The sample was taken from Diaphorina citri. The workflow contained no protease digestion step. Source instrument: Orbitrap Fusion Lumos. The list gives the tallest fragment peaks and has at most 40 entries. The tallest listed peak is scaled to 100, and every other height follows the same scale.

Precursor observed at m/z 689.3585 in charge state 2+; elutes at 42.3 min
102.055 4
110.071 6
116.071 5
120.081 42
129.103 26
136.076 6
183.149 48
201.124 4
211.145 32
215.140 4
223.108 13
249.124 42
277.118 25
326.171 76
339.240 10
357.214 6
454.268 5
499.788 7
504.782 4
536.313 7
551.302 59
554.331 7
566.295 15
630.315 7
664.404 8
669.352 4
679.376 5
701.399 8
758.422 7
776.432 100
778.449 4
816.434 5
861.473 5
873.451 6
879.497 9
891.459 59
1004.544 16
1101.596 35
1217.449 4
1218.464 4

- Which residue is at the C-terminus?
  It is glycine (G).

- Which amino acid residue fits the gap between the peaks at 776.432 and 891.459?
  The peaks are 115.027 apart, matching aspartate (D) with residue mass 115.027.

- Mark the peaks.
  102.055	Imm-E
120.081	Imm-F
183.149	internal PL-CO
211.145	internal PL
223.108	y2
249.124	a2
277.118	b2
326.171	internal PLD
339.240	internal PLK
454.268	internal DPLK
551.302	y11++
554.331	internal PLKGGT
566.295	y6
664.404	internal PLDPLK
679.376	y7
758.422	y8-H2O
776.432	y8
873.451	y9-H2O
891.459	y9
1004.544	y10
1101.596	y11

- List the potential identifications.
  FEPLDPLKGGTFG
P(correct): 99%

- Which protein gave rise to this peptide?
  Neuropeptide PDF (A0A2U9PFS5), residues 87 to 99 (shared; other genes: 1).